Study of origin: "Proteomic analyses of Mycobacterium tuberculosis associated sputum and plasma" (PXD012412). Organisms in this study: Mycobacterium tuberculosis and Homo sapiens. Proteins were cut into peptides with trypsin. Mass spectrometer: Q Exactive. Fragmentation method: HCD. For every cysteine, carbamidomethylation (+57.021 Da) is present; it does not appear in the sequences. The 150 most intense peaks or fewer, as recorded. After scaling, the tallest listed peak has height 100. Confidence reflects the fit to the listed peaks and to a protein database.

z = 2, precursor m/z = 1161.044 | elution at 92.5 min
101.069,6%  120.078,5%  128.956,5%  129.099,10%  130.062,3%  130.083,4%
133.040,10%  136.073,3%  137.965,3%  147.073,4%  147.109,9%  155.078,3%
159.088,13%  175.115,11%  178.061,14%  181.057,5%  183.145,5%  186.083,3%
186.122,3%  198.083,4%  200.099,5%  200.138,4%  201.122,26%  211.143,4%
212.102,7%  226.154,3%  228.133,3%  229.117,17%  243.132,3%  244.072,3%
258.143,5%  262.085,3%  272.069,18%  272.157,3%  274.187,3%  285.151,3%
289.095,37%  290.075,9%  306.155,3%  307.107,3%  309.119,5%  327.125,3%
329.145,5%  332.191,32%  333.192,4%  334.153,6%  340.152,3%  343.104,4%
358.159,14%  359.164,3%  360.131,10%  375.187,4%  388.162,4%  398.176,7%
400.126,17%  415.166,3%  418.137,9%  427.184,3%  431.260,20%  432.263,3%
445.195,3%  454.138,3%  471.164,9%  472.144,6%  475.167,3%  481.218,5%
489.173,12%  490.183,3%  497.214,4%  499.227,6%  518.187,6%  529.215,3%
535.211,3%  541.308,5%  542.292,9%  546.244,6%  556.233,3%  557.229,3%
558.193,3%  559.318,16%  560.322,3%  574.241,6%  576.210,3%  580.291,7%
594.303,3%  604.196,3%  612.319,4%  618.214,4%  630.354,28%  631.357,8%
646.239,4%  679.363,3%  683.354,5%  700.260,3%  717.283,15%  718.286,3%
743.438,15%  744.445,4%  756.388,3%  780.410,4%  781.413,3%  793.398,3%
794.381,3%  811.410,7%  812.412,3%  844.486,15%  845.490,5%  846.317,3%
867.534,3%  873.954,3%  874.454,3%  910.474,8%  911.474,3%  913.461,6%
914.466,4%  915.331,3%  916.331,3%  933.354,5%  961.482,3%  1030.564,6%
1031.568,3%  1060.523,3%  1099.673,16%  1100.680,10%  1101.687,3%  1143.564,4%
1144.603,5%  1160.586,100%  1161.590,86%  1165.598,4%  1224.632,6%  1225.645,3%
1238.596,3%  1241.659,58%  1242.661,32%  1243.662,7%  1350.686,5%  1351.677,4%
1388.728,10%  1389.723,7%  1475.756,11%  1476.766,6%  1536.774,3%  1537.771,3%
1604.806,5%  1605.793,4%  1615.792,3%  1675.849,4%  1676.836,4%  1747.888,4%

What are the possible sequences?
- DIECQAESFPNWTLAQVGQK	0.99

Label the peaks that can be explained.
147.109 y1, 332.191 y3, 431.260 y4, 559.318 y5, 630.354 y6, 743.438 y7, 844.486 y8, 1030.564 y9, 1144.603 y10, 1241.659 y11, 1388.728 y12, 1475.756 y13, 1604.806 y14, 1675.849 y15, 229.117 b2, 358.159 b3, 518.187 b4, 717.283 b6, 846.317 b7, 933.354 b8, 130.083 y1-NH3, 258.143 y2-NH3, 542.292 y5-NH3, 1224.632 y11-NH3, 340.152 b3-H2O, 700.260 b6-NH3, 201.122 a2, 200.138 int QV-CO, 212.102 int PN, 228.133 int QV, 243.132 int IE, 289.095 int CQ, 329.145 int QAE, 360.131 int CQA, 400.126 int ECQ-H2O, 418.137 int ECQ, 489.173 int ECQA, 499.227 int PNWT, 120.078 immonium F, 159.088 immonium W, 333.192 y3 iso1, 359.164 b3 iso1, 432.263 y4 iso1, 560.322 y5 iso1, 631.357 y6 iso1, 718.286 b6 iso1, 744.445 y7 iso1, 845.490 y8 iso1, 1031.568 y9 iso1, 1225.645 y11-NH3 iso1, 1242.661 y11 iso1, 1243.662 y11 iso2, 1389.723 y12 iso1, 1476.766 y13 iso1

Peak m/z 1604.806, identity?
It is y14 at m/z 1604.806: the last 14 residues (ESFPNWTLAQVGQK), charge 1+.

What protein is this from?
Mucin-5B (MUC5B, Q9HC84, Homo sapiens), residues 1546 to 1565.